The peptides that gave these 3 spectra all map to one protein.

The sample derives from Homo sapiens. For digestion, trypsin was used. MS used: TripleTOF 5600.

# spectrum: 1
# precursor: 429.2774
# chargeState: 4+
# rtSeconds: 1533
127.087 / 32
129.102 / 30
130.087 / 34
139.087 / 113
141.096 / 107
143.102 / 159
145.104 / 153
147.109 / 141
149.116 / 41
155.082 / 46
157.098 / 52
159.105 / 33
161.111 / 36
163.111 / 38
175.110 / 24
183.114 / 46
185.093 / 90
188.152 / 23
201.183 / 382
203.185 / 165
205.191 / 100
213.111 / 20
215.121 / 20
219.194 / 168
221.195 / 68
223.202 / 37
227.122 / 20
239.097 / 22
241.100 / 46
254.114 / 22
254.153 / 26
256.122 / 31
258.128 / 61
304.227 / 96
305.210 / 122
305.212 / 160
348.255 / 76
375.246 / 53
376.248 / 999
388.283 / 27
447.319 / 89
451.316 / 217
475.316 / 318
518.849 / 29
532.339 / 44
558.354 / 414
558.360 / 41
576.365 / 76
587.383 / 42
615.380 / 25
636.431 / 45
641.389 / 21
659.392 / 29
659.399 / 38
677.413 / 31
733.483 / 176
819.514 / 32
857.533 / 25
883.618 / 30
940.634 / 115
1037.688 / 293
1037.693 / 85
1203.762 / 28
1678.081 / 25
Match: (itraq8)-AVTTPGK(itraq8)K(itraq8) (0.99)
Interpreted peaks: 376.248 (b1), 558.354 (b3-H2O), 475.316 (b2), 451.316 (y1), 305.212 (cleaved tag), 940.634 (y3), 447.319 (a2), 1037.693 (y4), 348.255 (a1), 576.365 (b3), 155.082 (internal PG), 587.383 (internal PGK(itraq8)), 659.399 (b4-H2O), 127.087 (internal PG-CO), 677.413 (b4), 883.618 (y2)

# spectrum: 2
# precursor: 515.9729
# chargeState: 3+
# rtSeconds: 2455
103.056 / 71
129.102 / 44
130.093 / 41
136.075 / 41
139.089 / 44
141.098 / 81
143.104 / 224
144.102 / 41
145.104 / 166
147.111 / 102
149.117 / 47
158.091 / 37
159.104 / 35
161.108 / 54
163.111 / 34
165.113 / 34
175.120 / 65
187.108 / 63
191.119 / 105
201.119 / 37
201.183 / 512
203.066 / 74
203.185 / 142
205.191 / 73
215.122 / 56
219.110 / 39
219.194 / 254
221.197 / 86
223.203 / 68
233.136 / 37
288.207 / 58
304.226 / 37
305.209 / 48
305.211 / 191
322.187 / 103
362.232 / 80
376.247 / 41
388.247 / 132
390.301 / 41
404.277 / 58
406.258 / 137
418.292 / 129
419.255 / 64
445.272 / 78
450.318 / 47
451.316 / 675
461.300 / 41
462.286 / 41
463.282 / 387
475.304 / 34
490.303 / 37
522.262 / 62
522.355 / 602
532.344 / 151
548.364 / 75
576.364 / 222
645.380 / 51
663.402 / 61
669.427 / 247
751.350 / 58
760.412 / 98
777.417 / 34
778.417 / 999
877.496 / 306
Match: (itraq8)-TGISDVFAK(itraq8) (0.99)
Interpreted peaks: 778.417 (b5), 451.316 (y1), 522.355 (y2), 463.282 (b2), 877.496 (b6), 669.427 (y3), 576.364 (b3), 305.211 (cleaved tag), 406.258 (b1), 760.412 (b5-H2O), 445.272 (b2-H2O), 548.364 (a3), 203.066 (internal SD), 663.402 (b4), 645.380 (b4-H2O)

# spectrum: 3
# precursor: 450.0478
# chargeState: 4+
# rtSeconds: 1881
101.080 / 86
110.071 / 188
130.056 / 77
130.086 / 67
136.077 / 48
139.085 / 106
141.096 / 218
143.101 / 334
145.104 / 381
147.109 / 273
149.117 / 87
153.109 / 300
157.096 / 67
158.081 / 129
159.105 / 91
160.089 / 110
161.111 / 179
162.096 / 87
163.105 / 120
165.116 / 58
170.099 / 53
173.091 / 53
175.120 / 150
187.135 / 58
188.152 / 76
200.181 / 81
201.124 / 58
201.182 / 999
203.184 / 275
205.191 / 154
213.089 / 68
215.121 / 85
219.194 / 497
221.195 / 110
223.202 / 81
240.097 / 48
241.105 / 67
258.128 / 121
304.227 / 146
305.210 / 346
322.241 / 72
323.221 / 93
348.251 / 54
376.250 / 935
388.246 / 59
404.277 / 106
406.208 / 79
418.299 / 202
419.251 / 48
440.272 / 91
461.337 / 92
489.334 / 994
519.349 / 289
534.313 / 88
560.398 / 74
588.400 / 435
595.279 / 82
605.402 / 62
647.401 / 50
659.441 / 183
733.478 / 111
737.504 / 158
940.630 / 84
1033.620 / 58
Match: (itraq8)-ALVATPGK(itraq8)K(itraq8) (0.99)
Interpreted peaks: 489.334 (b2), 376.250 (b1), 588.400 (b3), 519.349 (y4++), 659.441 (b4), 461.337 (a2), 940.630 (y3), 348.251 (a1)

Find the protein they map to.
Nucleolin (NCL, P19338).

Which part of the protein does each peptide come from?
AVTTPGKK (103-110), ALVATPGKK (117-125), TGISDVFAK (325-333).

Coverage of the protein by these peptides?
They cover 26 of 710 residues (4%).